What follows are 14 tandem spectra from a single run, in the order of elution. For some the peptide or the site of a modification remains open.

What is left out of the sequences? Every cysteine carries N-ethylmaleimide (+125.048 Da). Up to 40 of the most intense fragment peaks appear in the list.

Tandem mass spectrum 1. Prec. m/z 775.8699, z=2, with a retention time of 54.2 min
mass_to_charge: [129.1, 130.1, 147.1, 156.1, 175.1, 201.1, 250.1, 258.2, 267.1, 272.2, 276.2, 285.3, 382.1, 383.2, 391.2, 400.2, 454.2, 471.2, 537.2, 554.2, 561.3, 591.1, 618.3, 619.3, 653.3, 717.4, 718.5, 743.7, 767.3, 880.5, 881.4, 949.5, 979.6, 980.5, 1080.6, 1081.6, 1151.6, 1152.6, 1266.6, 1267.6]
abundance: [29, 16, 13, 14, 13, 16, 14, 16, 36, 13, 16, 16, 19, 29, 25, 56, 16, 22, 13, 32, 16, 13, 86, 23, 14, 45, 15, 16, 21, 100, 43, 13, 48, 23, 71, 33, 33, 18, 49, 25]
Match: [+42.0106]-NQDATVYVGGLDEK
Confidence: 0.50
Not ruled out: other (prob. 0.50)
Peak assignments: 129.1 -> a1 or y1-H2O, 147.1 -> y1, 258.2 -> y2-H2O, 267.1 -> b2-H2O, 276.2 -> y2, 285.3 -> b2, 382.1 -> b3-H2O, 383.2 -> b3-NH3, 391.2 -> y3, 400.2 -> b3, 454.2 -> b4-NH3, 471.2 -> b4, 554.2 -> b5-H2O, 561.3 -> y5, 618.3 -> y6, 619.3 -> y6 isotope, 653.3 -> b6-H2O, 717.4 -> y7, 718.5 -> y7 isotope, 880.5 -> y8, 881.4 -> y8 isotope, 979.6 -> y9, 980.5 -> y9 isotope, 1080.6 -> y10, 1081.6 -> y10 isotope, 1151.6 -> y11, 1152.6 -> y11 isotope, 1266.6 -> y12, 1267.6 -> y12 isotope

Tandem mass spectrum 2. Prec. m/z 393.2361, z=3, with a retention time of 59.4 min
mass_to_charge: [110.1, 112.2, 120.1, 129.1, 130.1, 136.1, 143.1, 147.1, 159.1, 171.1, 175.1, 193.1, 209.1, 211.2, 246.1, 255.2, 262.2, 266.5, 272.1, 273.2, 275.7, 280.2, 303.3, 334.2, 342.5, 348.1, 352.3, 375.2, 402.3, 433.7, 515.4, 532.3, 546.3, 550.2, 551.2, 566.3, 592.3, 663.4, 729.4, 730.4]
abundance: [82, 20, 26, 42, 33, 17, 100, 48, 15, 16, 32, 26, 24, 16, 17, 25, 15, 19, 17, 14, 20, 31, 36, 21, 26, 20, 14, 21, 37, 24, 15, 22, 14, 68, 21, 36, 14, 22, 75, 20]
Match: [+26.0157]-LGHTDILVGVK
Confidence: 0.90
Not ruled out: n/a
Peak assignments: 110.1 -> imm. H, 112.2 -> a1, 129.1 -> y1-H2O, 147.1 -> y1, 246.1 -> y2, 275.7 -> b5(2+), 303.3 -> y3, 334.2 -> b3, 402.3 -> y4, 515.4 -> y5, 550.2 -> b5, 551.2 -> b5 isotope, 663.4 -> b6

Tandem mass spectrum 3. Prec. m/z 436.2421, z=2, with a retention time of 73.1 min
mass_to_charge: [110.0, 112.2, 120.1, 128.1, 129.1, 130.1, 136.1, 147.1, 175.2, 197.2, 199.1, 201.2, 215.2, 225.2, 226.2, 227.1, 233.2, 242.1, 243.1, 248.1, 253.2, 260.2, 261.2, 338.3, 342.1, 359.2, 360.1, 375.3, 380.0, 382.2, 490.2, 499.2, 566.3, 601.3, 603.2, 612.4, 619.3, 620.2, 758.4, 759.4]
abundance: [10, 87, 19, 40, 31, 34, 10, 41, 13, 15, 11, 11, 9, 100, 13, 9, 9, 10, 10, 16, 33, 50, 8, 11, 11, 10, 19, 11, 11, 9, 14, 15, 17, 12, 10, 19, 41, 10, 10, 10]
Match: unknown

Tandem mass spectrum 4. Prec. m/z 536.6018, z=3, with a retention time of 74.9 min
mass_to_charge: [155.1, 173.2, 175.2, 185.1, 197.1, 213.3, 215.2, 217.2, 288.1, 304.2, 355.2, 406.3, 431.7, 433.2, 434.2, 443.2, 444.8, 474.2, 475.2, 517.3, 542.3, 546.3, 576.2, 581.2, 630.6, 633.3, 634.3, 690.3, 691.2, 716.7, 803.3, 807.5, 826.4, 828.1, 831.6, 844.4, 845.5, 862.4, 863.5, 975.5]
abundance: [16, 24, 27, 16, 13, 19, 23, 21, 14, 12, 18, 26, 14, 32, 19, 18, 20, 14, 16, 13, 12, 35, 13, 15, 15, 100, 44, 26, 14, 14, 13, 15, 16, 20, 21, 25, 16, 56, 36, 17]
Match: [+42.0106]-LIHPDEDISLEER
Confidence: 0.65
Not ruled out: other (prob. 0.35)
Peak assignments: 175.2 -> y1, 217.2 -> y3(2+), 304.2 -> y2, 406.3 -> b3, 431.7 -> b7(2+) or y7(2+), 433.2 -> y3, 546.3 -> y4, 633.3 -> y5, 634.3 -> y5 isotope, 844.4 -> b7-H2O or y7-NH3, 862.4 -> b7, 863.5 -> b7 isotope, 975.5 -> b8

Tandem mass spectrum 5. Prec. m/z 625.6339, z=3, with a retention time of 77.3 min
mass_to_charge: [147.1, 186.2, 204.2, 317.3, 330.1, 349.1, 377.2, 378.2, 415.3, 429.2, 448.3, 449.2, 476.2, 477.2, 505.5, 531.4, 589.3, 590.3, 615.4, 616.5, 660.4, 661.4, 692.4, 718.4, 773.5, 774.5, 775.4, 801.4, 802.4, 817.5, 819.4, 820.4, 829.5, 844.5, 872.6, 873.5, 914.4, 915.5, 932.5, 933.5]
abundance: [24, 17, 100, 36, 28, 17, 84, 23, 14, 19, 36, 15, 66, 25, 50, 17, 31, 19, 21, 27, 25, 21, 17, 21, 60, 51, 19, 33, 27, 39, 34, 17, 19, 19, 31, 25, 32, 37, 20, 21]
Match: [+42.0106]-DDGVFVQEVTQNSPAAR
Confidence: 0.35
Not ruled out: other (prob. 0.65)
Peak assignments: 317.3 -> y3, 330.1 -> b3, 429.2 -> b4, 615.4 -> y6, 773.5 -> y14(2+), 844.5 -> y8, 932.5 -> b8

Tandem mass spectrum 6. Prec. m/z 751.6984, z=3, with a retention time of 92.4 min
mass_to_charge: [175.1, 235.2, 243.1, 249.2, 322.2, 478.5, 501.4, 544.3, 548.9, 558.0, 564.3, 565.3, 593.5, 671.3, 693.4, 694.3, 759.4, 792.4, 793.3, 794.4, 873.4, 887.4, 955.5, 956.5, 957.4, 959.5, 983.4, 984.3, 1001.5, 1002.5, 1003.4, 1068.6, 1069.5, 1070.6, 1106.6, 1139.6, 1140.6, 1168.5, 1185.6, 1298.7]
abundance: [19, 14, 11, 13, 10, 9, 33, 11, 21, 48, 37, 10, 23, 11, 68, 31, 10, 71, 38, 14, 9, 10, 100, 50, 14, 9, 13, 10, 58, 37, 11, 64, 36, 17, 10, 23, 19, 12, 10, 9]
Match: [+42.0106]-EAGSQKDENLALYVENQFR
Confidence: 0.45
Not ruled out: other (prob. 0.55)
Peak assignments: 175.1 -> y1, 243.1 -> b2, 322.2 -> y2, 478.5 -> y7(2+), 501.4 -> b9(2+), 548.9 -> b10-H2O(2+), 558.0 -> b10(2+), 564.3 -> y4, 565.3 -> y4 isotope, 593.5 -> b11(2+), 671.3 -> y17(3+), 693.4 -> y5, 694.3 -> y5 isotope, 792.4 -> y6, 793.3 -> y6 isotope, 887.4 -> b8, 955.5 -> y7, 956.5 -> y7 isotope, 983.4 -> b9-H2O, 984.3 -> b9-H2O isotope, 1001.5 -> b9, 1002.5 -> b9 isotope, 1068.6 -> y8, 1069.5 -> y8 isotope, 1139.6 -> y9, 1140.6 -> y9 isotope, 1168.5 -> b11-NH3, 1185.6 -> b11, 1298.7 -> b12

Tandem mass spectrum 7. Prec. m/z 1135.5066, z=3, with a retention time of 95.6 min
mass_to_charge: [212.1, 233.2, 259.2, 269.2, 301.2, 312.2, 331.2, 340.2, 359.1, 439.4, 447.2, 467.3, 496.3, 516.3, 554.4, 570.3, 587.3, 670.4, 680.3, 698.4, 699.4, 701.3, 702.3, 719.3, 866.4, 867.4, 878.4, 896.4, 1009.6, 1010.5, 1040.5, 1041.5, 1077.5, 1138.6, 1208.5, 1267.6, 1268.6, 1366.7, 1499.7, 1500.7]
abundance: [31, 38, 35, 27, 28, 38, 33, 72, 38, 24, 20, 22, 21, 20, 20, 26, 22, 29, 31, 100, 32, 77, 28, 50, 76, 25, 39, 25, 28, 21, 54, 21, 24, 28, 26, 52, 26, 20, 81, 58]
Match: [+42.0106]-LYQSAGGM[+15.9949]PGGMPGGFPGGGAPPSGGASSGPTIEEVD
Confidence: 0.40
Not ruled out: other (prob. 0.60)
Peak assignments: 233.2 -> y2, 301.2 -> b2-H2O, 447.2 -> b3, 516.3 -> b4-H2O, 587.3 -> b5-H2O, 701.3 -> b7-H2O, 702.3 -> b7-H2O isotope, 719.3 -> b7, 866.4 -> b8, 867.4 -> b8 isotope, 1077.5 -> b11, 1208.5 -> b12, 1499.7 -> y16, 1500.7 -> y16 isotope

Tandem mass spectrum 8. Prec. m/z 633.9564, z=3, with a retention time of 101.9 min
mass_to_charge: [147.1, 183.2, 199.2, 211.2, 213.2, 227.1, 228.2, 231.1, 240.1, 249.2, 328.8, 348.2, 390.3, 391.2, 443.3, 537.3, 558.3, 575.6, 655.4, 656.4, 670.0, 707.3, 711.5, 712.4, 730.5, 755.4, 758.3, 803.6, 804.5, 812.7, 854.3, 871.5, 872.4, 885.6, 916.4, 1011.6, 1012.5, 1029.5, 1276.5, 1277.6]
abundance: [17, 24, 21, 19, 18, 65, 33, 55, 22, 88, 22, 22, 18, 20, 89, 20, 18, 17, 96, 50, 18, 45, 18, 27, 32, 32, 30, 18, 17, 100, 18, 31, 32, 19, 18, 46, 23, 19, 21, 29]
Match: [+42.0106]-SFPLHFDENSFFAGDK
Confidence: 0.90
Not ruled out: n/a
Peak assignments: 147.1 -> y1, 249.2 -> a2, 390.3 -> y4, 443.3 -> y8(2+), 537.3 -> y5, 707.3 -> y12(2+), 803.6 -> y14-H2O(2+), 812.7 -> y14(2+), 885.6 -> y8, 1276.5 -> y11

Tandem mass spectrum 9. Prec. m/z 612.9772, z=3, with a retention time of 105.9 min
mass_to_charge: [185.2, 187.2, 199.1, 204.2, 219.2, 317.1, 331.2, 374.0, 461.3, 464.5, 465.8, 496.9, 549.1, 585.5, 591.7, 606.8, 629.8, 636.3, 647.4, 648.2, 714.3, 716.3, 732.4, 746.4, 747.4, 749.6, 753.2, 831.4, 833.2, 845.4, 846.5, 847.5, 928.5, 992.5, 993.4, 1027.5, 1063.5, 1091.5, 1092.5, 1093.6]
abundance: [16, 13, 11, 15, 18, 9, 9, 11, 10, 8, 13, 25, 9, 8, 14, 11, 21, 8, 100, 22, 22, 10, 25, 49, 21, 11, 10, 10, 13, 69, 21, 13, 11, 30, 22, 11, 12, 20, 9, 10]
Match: KGFEFTLM[+15.9949]VVGESGLGK + a sodium ion in place of a proton (+21.982 Da) (site open)
Confidence: 0.90
Not ruled out: n/a
Peak assignments: 204.2 -> y2, 317.1 -> y3, 374.0 -> y8(2+), 461.3 -> y5, 496.9 -> y10(2+) or b8(2+), 647.4 -> y7, 648.2 -> y7 isotope, 714.3 -> b6-H2O, 732.4 -> b6 or b13(2+), 746.4 -> y8, 747.4 -> y8 isotope, 753.2 -> y14(2+), 845.4 -> b7 or y9, 992.5 -> b8 or y10, 1091.5 -> b9, 1092.5 -> b9 isotope

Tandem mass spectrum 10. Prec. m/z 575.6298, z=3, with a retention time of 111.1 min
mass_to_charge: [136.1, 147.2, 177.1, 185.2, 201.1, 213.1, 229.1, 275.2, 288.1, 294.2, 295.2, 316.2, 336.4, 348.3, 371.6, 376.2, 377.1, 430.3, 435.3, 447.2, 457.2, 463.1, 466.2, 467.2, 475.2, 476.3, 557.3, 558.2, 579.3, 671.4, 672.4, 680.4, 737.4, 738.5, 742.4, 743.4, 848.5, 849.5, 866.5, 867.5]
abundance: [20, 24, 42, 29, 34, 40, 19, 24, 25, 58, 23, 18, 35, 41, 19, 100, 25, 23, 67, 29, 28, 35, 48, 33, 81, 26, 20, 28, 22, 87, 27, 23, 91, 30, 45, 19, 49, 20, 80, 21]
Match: [+26.0157]-EGYVLTAVEGTIGDFK
Confidence: 0.90
Not ruled out: n/a
Peak assignments: 136.1 -> imm. Y, 147.2 -> y1, 185.2 -> a2, 213.1 -> b2, 294.2 -> y2, 348.3 -> a3, 376.2 -> b3, 377.1 -> b3 isotope, 430.3 -> b8(2+), 457.2 -> b4-H2O, 466.2 -> y4, 475.2 -> b4, 476.3 -> b4 isotope, 579.3 -> y5, 671.4 -> b6-H2O, 672.4 -> b6-H2O isotope, 680.4 -> y6, 737.4 -> y7, 738.5 -> y7 isotope, 742.4 -> b7-H2O, 743.4 -> b7-H2O isotope, 866.5 -> y8, 867.5 -> y8 isotope

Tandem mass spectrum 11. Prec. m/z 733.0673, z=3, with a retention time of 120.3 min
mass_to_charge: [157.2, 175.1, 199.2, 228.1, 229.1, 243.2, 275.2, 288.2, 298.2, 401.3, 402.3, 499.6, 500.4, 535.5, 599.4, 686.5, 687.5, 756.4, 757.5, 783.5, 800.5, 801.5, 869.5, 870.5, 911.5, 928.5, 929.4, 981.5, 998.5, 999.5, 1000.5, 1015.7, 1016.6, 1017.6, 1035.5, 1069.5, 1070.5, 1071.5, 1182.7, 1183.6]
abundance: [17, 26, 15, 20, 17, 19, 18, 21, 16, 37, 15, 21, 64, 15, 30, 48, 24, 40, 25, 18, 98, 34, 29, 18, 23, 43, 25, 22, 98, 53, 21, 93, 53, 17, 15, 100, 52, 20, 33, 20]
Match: KFESEILEAISQNSVVIIR with a sodium ion in place of a proton (+21.982 Da); the site is not settled
Confidence: 0.90
Not ruled out: n/a
Peak assignments: 157.2 -> y1-H2O, 175.1 -> y1, 288.2 -> y2, 401.3 -> y3, 500.4 -> y4, 535.5 -> b9(2+), 599.4 -> y5, 686.5 -> y6, 687.5 -> y6 isotope, 756.4 -> b6 or b13(2+), 783.5 -> y7-NH3, 800.5 -> y7, 801.5 -> y7 isotope, 869.5 -> b7, 870.5 -> b7 isotope, 911.5 -> y8-NH3, 928.5 -> y8, 929.4 -> y8 isotope, 981.5 -> b8-NH3, 998.5 -> b8, 999.5 -> b8 isotope, 1015.7 -> y9, 1016.6 -> y9 isotope, 1035.5 -> y18(2+), 1069.5 -> b9, 1070.5 -> b9 isotope, 1182.7 -> b10, 1183.6 -> b10 isotope

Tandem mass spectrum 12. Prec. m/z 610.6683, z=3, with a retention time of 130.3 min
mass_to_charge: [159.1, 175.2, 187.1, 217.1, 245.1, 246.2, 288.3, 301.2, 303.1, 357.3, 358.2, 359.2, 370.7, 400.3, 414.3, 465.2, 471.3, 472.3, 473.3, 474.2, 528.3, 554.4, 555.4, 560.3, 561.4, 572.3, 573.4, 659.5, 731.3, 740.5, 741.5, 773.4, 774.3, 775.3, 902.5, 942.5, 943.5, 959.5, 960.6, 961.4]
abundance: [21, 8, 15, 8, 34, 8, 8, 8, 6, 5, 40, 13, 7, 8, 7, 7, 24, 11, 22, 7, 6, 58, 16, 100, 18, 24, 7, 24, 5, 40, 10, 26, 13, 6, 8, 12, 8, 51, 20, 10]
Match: [+26.0157]-FALITWIGENVSGLQR
Confidence: 0.85
Not ruled out: other (prob. 0.15)
Peak assignments: 159.1 -> imm. W, 175.2 -> y1, 217.1 -> a2, 245.1 -> b2, 303.1 -> y2, 358.2 -> b3, 359.2 -> b3 isotope, 471.3 -> b4, 473.3 -> y4, 474.2 -> y4 isotope, 554.4 -> b5-H2O, 555.4 -> b5-H2O isotope, 560.3 -> y5, 561.4 -> y5 isotope, 572.3 -> b5, 573.4 -> b5 isotope, 659.5 -> y6, 740.5 -> b6-H2O, 741.5 -> b6-H2O isotope, 773.4 -> y7, 774.3 -> y7 isotope, 902.5 -> y8, 942.5 -> y9-NH3, 943.5 -> y9-NH3 isotope, 959.5 -> y9, 960.6 -> y9 isotope

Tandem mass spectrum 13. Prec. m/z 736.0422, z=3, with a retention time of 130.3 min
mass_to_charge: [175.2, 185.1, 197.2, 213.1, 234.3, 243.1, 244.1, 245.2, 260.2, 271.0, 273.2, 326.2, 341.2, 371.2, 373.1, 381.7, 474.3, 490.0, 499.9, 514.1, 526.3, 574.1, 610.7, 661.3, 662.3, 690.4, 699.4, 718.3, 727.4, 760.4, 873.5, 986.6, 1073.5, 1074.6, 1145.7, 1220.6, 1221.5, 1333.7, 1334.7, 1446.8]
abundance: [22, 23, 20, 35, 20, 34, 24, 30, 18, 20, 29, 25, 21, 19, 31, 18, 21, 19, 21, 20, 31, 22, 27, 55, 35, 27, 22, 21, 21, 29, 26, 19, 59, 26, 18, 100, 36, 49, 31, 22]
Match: [+42.0106]-VEENFVILFSDLTMHELK
Confidence: 0.85
Not ruled out: other (prob. 0.15)
Peak assignments: 243.1 -> a2, 260.2 -> y2, 271.0 -> b2, 371.2 -> y3-H2O, 514.1 -> b4, 526.3 -> y4, 610.7 -> y10(2+) or b10(2+), 661.3 -> b5, 760.4 -> b6, 873.5 -> b7, 986.6 -> b8 or y8, 1073.5 -> y9, 1074.6 -> y9 isotope, 1220.6 -> y10 or b10, 1333.7 -> y11, 1334.7 -> y11 isotope, 1446.8 -> y12

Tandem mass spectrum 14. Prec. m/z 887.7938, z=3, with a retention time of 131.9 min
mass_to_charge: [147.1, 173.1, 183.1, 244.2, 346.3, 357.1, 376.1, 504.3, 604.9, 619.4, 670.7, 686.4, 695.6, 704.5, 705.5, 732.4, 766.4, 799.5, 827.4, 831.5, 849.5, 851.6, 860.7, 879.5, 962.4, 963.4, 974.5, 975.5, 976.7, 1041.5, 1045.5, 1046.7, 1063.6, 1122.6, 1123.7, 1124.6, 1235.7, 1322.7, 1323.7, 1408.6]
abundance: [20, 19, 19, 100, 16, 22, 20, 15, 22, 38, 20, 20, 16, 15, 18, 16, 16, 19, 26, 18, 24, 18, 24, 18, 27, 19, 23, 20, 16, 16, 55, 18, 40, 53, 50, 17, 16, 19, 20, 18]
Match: [+42.0106]-ASEKLDYITYLSIFDQLFDIPK
Confidence: 0.85
Not ruled out: other (prob. 0.15)
Peak assignments: 147.1 -> y1, 173.1 -> a2, 183.1 -> b2-H2O, 244.2 -> y2, 357.1 -> y3, 619.4 -> y5, 670.7 -> b11(2+), 686.4 -> b6, 732.4 -> y6, 831.5 -> b7-H2O, 849.5 -> b7, 860.7 -> y7, 962.4 -> b8, 963.4 -> b8 isotope, 1045.5 -> b9-H2O, 1046.7 -> b9-H2O isotope, 1063.6 -> b9, 1122.6 -> y9, 1235.7 -> y10, 1322.7 -> y11, 1408.6 -> b12-H2O

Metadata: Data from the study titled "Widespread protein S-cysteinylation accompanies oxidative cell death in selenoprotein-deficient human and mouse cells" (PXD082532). The study's record names Homo sapiens and Mus musculus. Enzyme used for proteolysis: trypsin. Mass spectrometer Orbitrap Fusion Lumos, fragmentation HCD. Fragment tolerance: 0.5 m/z.